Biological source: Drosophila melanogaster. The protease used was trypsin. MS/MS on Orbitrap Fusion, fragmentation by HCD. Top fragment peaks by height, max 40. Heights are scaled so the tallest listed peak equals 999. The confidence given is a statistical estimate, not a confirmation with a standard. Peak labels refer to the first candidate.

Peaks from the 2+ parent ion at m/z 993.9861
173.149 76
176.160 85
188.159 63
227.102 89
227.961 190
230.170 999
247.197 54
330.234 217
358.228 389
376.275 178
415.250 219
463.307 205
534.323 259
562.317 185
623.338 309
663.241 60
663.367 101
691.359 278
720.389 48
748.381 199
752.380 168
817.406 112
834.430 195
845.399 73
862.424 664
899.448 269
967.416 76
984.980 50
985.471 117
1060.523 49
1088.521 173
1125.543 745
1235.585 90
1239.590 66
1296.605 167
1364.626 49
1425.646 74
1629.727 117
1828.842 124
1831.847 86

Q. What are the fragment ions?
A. {"int. PE": 227.102, "whole tag": 230.170, "a1": 330.234, "b1": 358.228, "y1": 376.275, "b2": 415.250, "y2": 463.307, "a3": 534.323, "b3": 562.317, "y3": 623.338, "int. PEFEC(+57.02)": 663.241, "a4": 663.367, "b4": 691.359, "a5": 720.389, "b5": 748.381, "y4": 752.380, "a6": 834.430, "b6-NH3": 845.399, "b6": 862.424, "y5": 899.448, "precursor-H2O++": 984.980, "precursor-NH3++": 985.471, "a8": 1060.523, "b8": 1088.521, "y7": 1125.543, "b9": 1235.585, "y8": 1239.590, "y9": 1296.605, "b10": 1364.626, "y10": 1425.646, "y12": 1629.727}

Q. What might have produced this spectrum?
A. (+229.16)-QGFEGNPEFEC(+57.02)SK(+229.16)
How sure: 99%

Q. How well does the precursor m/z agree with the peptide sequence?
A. Theoretical m/z 993.9852; mass error +0.9 ppm.

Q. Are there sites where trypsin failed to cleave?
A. No.